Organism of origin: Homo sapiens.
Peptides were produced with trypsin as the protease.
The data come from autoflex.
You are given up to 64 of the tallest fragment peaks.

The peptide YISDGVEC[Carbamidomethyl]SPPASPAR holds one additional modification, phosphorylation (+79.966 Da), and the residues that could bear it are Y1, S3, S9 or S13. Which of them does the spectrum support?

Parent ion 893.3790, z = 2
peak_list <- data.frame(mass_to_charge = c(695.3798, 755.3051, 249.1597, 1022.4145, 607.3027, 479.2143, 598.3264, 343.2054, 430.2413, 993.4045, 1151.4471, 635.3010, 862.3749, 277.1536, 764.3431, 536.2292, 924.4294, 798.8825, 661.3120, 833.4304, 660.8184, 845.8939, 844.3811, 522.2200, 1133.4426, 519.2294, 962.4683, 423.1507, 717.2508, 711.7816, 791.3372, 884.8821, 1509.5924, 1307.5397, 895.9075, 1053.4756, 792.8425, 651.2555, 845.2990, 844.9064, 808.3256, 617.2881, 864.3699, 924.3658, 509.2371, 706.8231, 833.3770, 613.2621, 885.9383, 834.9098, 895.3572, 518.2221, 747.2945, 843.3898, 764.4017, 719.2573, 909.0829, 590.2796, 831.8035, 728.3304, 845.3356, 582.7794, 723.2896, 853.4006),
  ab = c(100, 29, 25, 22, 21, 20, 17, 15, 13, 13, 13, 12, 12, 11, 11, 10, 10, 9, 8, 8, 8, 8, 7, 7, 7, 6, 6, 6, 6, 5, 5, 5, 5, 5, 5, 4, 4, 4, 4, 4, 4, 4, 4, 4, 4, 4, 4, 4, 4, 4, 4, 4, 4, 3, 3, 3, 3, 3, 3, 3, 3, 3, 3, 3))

S9 is the site: YISDGVEC[Carbamidomethyl]S[Phospho]PPASPAR. Evidence: y4 at 430.2413, y6 at 598.3264 and y7 at 695.3798. Fits S9. Does not fit S13. The ions b4 at 479.2143, y9 at 1022.4145 and y10 at 1151.4471 fit S9 and not S3. b4 at 479.2143, y14²⁺ at 755.3051 and y9 at 1022.4145: consistent with S9, not with Y1.

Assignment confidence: 99%
What each peak is: 249.1597 = a2 | 277.1536 = b2 | 343.2054 = y3 | 430.2413 = y4 | 479.2143 = b4 | 518.2221 = b5-H2O | 536.2292 = b5 | 598.3264 = y6 | 607.3027 = a6 | 617.2881 = b6-H2O | 635.3010 = b6 | 695.3798 = y7 | 711.7816 = y13²⁺ | 755.3051 = y14²⁺ | 764.3431 = b7 | 764.4017 = y8-H3PO4 | 844.3811 = precursor-H3PO4²⁺ | 845.3356 = y8-NH3 | 862.3749 = y8 | 924.3658 = b8 | 924.4294 = y9-H3PO4 | 993.4045 = b9-H3PO4 | 1022.4145 = y9 | 1053.4756 = y10-H3PO4 | 1133.4426 = y10-H2O | 1151.4471 = y10 | 1307.5397 = y12 | 1509.5924 = y14